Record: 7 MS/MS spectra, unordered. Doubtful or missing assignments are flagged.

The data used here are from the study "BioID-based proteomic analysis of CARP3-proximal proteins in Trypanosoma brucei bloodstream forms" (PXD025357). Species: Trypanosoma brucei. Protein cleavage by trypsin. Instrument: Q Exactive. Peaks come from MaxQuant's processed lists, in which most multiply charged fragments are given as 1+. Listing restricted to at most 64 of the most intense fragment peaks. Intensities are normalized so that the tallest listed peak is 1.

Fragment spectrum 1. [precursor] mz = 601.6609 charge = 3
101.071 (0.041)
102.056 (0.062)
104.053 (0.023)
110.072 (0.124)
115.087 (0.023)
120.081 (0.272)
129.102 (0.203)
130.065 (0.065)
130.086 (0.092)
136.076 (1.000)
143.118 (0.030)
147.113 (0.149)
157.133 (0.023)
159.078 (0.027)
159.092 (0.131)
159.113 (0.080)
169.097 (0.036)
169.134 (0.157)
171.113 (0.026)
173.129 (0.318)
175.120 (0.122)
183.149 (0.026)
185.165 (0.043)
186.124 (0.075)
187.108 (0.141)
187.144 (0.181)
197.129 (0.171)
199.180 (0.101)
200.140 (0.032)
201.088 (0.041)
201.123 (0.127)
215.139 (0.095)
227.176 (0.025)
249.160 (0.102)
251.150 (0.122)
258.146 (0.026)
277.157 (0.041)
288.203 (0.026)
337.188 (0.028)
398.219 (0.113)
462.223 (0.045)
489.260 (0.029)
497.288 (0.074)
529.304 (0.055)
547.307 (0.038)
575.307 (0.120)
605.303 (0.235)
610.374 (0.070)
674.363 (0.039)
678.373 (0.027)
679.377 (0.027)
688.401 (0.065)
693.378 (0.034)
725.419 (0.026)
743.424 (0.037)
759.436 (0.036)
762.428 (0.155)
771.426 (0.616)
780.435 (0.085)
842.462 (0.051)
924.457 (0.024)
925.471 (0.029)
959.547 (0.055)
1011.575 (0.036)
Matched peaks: y(1) +K = 147.113, y(4) +S(fo)AE = 462.223, y(5) +I = 575.307, y(7) +PV = 771.426, y(8) +A = 842.462, b(2) +IH = 251.150, b(3) +F = 398.219, b(4) +V = 497.288, b(5) +L = 610.374, y(1)-18 = 129.102, y(1)-17 = 130.086, y(2)-18 = 258.146, b(7)-18 = 780.435, int(AP) = 169.097, int(PV-28) = 169.134, int(LT-28) = 187.144, int(PV) = 197.129, int(AE) = 201.088, int(LT) = 215.139, imm. E = 102.056, imm. H = 110.072, imm. F = 120.081, imm. Y = 136.076
Call: IHFVLTSYAPVIS(fo)AEK (fairly high, 85%)
Explained intensity: 60%; Bond coverage: 9 of 15; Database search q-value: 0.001; Source protein: Tubulin alpha chain (TB927.1.2340, Q4GYY5); Location: 265-280; Protein's organism: Trypanosoma brucei

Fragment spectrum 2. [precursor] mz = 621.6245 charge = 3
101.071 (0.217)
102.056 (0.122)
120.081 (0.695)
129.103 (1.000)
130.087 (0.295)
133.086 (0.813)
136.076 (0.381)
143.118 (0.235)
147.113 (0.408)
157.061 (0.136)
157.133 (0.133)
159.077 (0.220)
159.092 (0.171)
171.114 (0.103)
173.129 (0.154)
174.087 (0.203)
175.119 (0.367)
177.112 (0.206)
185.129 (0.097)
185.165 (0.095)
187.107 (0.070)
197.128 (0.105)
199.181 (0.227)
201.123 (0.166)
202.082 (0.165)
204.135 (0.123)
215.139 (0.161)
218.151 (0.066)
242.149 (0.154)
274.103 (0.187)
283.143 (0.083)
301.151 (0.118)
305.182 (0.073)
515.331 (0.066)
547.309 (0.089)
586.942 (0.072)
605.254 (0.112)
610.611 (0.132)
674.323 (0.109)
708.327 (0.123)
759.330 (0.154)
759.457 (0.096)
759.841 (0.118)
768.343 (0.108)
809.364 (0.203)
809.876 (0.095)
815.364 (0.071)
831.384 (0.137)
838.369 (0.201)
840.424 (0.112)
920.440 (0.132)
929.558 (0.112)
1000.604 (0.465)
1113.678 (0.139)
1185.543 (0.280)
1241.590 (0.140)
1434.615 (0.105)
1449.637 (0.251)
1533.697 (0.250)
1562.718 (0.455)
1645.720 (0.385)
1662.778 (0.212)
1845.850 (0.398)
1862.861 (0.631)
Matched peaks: y(1) +K = 147.113, y(2) +A = 218.151, y(13) = 1449.637, y(14) +L = 1562.718, b(2) +NS = 202.082, b(3) +V = 301.151, b(10) = 1185.543, b(15) = 1645.720, y(1)-18 = 129.103, y(1)-17 = 130.087, y(2)-17 = 201.123, b(3)-18 = 283.143, a(2) = 174.087, precursor = 1862.861, imm. Q = 101.071, imm. Y = 136.076
Call: NSVLTYLLQDSMGGQAK, carrying a calcium ion in place of two protons (+37.947 Da) at an undetermined site (very low, 35%)

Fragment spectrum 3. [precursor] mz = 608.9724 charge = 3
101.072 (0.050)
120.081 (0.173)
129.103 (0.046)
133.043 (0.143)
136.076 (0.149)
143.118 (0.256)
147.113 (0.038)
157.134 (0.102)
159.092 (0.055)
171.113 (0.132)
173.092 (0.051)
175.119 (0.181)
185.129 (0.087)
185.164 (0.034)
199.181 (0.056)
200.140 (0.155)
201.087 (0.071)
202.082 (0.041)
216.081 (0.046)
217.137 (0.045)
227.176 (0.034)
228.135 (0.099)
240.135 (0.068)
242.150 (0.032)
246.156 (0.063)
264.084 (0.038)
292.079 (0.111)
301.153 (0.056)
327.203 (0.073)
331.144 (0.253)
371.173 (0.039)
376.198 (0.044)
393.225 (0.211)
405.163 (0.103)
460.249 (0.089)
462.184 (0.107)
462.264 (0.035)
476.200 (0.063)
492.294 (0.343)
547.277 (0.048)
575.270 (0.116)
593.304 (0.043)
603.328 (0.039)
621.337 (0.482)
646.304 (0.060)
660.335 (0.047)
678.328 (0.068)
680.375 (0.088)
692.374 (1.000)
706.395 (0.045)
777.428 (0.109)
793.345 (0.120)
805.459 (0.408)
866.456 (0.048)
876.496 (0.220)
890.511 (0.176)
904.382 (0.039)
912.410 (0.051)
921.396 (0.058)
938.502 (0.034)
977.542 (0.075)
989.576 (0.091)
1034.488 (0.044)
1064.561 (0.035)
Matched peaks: y(1) +R = 175.119, y(2) +A = 246.156, y(3) +F = 393.225, y(4) +V = 492.294, y(5) +E = 621.337, y(6) +A = 692.374, y(7) +I = 805.459, y(8) +A = 876.496, y(9) +T = 977.542, b(2) +AV = 171.113, b(3) +C(cam) = 331.144, b(4) +M = 462.184, b(5) +I = 575.270, b(6) +A = 646.304, y(3)-17 = 376.198, y(5)-18 = 603.328, a(2) = 143.118, a(5) = 547.277, int(IA-28) = 157.134, int(TA) = 173.092, int(IA) = 185.129, int(AE) = 201.087, int(C(cam)M-28) = 264.084, int(C(cam)M) = 292.079, int(C(cam)MI) = 405.163, int(C(cam)MIA) = 476.200, imm. F = 120.081, imm. C(cam) = 133.043
Call: AVC(cam)MIAN(deam)STAIAEVFAR (fairly high, 90%); else AVC(cam)MIANSTAIAEVFAR via the M+1 peak (very low, 5%)
Explained intensity: 68%; Bond coverage: 14 of 16; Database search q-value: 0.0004; Source protein: Tubulin alpha chain (TB927.1.2340, Q4GYY5); Location: 374-390; Protein's organism: Trypanosoma brucei

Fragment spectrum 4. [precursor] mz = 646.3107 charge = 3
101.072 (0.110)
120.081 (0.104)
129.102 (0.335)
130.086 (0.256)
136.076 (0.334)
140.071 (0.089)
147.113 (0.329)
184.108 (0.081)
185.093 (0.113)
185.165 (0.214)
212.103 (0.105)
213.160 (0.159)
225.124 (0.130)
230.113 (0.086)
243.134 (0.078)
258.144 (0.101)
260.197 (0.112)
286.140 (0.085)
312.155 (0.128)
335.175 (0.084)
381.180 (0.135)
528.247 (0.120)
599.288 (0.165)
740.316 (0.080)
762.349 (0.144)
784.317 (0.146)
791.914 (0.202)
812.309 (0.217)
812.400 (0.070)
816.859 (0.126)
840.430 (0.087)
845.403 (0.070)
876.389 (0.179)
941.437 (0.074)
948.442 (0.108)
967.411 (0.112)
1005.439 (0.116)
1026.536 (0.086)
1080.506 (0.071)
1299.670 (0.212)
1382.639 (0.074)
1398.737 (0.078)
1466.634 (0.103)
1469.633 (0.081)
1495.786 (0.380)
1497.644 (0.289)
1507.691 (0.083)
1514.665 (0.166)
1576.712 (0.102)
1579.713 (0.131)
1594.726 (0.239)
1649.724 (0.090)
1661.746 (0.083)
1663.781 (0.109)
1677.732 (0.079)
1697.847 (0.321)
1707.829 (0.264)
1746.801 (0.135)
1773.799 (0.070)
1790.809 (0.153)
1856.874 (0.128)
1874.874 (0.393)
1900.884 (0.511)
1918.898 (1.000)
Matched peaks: y(1) +K = 147.113, y(2) +L = 260.197, y(14) = 1507.691, y(15) +S = 1594.726, b(2) +QT = 230.113, b(7) = 812.309, b(15) = 1514.665, b(16) +Y = 1677.732, b(17) +L = 1790.809, y(1)-18 = 129.102, y(1)-17 = 130.086, y(15)-18 = 1576.712, y(16)-18(2+) = 845.403, b(2)-18 = 212.103, b(15)-17 = 1497.644, b(17)-17 = 1773.799, a(1) = 101.072, a(7) = 784.317, a(16) = 1649.724, imm. Y = 136.076
Call: QTLSSQEVTATATASYLK with a calcium ion in place of two protons (+37.947 Da); the site is not settled (low, 40%)

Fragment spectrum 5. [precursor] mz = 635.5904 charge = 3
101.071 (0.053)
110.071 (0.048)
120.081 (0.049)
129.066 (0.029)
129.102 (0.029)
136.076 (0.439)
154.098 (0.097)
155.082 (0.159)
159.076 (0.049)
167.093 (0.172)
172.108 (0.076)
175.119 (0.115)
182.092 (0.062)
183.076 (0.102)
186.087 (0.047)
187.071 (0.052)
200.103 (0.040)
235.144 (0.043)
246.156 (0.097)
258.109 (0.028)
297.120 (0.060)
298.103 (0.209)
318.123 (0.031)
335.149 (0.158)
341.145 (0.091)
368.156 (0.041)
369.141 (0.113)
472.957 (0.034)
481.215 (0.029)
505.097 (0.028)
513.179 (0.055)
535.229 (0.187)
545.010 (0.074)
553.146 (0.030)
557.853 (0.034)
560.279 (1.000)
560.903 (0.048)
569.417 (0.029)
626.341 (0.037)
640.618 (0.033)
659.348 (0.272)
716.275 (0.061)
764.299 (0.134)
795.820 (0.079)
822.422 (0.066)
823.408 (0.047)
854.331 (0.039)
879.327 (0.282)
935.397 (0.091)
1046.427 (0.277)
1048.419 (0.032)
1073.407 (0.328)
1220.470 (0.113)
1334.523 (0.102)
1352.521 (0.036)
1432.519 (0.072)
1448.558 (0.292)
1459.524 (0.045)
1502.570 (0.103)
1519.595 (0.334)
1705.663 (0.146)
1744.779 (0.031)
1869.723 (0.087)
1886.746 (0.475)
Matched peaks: y(1) +R = 175.119, y(2) +C(cam) = 335.149, y(4) +AE = 535.229, y(6) +ND = 764.299, y(7) +D = 879.327, y(8) +H(cam) = 1073.407, y(9) +F = 1220.470, y(10) +N = 1334.523, y(11) +N = 1448.558, y(12) +A = 1519.595, y(13)(2+) +A = 795.820, y(14) +D = 1705.663, b(2) +QA = 200.103, y(2)-17 = 318.123, y(11)-17(2+) = 716.275, y(12)-17 = 1502.570, b(2)-18 = 182.092, b(2)-17 = 183.076, b(3)-18 = 297.120, b(3)-17 = 298.103, b(4)-18 = 368.156, b(4)-17 = 369.141, b(12)-18 = 1352.521, a(1) = 101.071, a(2) = 172.108, int(AD-28) = 159.076, int(AN) = 186.087, int(AD) = 187.071, int(ADA) = 258.109, imm. H = 110.071, imm. F = 120.081
Call: QADAANNFH(cam)DNDAEC(cam)R (fairly high, 90%)
Explained intensity: 46%; Bond coverage: 12 of 15; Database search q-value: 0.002; Source protein: Variant surface glycoprotein MITAT 1.2 (P26332); Location: 199-214; Protein's organism: Trypanosoma brucei

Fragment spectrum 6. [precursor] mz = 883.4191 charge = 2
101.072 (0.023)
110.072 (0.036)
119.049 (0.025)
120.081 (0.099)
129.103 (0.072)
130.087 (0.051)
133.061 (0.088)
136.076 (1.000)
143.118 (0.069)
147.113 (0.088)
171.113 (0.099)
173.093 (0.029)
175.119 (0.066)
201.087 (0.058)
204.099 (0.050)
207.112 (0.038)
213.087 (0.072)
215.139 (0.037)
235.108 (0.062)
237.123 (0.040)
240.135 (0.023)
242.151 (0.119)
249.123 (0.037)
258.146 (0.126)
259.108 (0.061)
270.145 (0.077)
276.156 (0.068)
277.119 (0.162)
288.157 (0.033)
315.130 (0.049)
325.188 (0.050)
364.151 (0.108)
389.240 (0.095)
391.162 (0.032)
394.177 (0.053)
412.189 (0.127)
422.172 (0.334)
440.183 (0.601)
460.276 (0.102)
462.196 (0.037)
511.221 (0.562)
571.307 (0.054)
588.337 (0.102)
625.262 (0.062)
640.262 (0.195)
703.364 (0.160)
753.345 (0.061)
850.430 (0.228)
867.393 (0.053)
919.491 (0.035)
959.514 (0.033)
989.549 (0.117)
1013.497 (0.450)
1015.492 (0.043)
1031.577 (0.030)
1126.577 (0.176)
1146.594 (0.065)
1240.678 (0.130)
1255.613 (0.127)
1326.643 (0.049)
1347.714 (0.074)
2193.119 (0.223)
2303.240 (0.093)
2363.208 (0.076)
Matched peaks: y(1) +K = 147.113, y(2) +E = 276.156, y(3) +I = 389.240, y(4) +A = 460.276, y(5) +Q = 588.337, y(6) +D = 703.364, y(7) +F = 850.430, y(8) +Y = 1013.497, y(9) +I = 1126.577, y(10) +E = 1255.613, y(11) +A = 1326.643, b(2) +(fo)-FT = 277.119, b(3) +Y = 440.183, b(4) +A = 511.221, b(5) +E = 640.262, b(6) +I = 753.345, y(1)-18 = 129.103, y(1)-17 = 130.087, y(2)-18 = 258.146, y(5)-17 = 571.307, b(2)-18 = 259.108, b(3)-18 = 422.172, a(2) = 249.123, a(3) = 412.189, int(AE-28) = 173.093, int(AE) = 201.087, int(YA-28) = 207.112, int(YA) = 235.108, int(DQA) = 315.130, int(YAE) = 364.151, int(FDQ) = 391.162, int(FDQA) = 462.196, imm. Q = 101.072, imm. F = 120.081, imm. Y = 136.076
Call: (fo)-FTYAEIYFDQAIEK (fairly high, 85%)
Explained intensity: 74%; Bond coverage: 12 of 13; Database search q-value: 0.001; Source protein: Sodium stibogluconate resistance protein (Tb07.27E10.660, Q57ZF5); Location: 28-41; Protein's organism: Trypanosoma brucei

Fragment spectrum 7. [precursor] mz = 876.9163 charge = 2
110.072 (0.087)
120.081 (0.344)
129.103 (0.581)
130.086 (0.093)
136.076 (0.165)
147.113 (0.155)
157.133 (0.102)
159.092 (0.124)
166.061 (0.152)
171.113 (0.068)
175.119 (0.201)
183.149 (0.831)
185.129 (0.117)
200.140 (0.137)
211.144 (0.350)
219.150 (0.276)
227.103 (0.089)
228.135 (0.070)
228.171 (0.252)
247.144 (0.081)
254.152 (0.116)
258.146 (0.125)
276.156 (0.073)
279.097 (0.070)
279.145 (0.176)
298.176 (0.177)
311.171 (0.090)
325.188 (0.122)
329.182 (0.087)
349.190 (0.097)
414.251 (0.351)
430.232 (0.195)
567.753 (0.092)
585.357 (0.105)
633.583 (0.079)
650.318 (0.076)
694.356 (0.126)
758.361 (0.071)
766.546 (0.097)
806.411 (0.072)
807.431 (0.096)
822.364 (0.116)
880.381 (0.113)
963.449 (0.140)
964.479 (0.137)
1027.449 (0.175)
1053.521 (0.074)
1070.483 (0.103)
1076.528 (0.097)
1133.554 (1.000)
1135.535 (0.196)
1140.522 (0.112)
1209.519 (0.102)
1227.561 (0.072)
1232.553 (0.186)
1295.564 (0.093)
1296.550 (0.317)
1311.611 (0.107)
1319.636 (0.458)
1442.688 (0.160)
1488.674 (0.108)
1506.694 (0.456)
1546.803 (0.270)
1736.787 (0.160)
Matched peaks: y(1) +K = 147.113, y(2) +E = 276.156, y(5) +NM(ox)I = 650.318, y(7) +GD = 822.364, y(10) +GW(ox)Q = 1209.519, y(11) +S = 1296.550, y(13) +PI = 1506.694, b(2) +FV = 247.144, y(1)-18 = 129.103, y(1)-17 = 130.086, y(2)-18 = 258.146, y(9)-18(2+) = 567.753, y(11)-64 = 1232.553, y(13)-64 = 1442.688, y(13)-18 = 1488.674, a(2) = 219.150, int(PIS) = 298.176, imm. F = 120.081, imm. W = 159.092
Call: FVPISGW(ox)QGDNM(ox)IEK (medium, 70%)